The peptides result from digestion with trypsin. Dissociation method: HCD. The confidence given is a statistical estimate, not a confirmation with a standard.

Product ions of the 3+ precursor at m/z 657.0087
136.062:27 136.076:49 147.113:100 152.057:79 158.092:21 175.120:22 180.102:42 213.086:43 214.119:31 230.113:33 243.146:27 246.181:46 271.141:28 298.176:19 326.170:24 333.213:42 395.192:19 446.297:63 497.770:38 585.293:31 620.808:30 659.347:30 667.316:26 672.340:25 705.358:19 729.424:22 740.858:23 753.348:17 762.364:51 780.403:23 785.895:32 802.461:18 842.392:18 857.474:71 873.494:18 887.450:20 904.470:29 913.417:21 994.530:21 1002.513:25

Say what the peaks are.
147.113  y1+
246.181  y2+
333.213  y3+
446.297  y4+
729.424  y7+
857.474  y9+
994.530  y10+
497.770  y10++
785.895  y16++
271.141  b3+
672.340  b7+
585.293  b12++
620.808  b13++
762.364  b16++
705.358  y14-NH3++
243.146  a3+
213.086  PD internal
326.170  PDI internal

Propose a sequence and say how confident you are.
[+43.0058]-GGLKGSEVGFHGAAPDISVK (confidence 99%)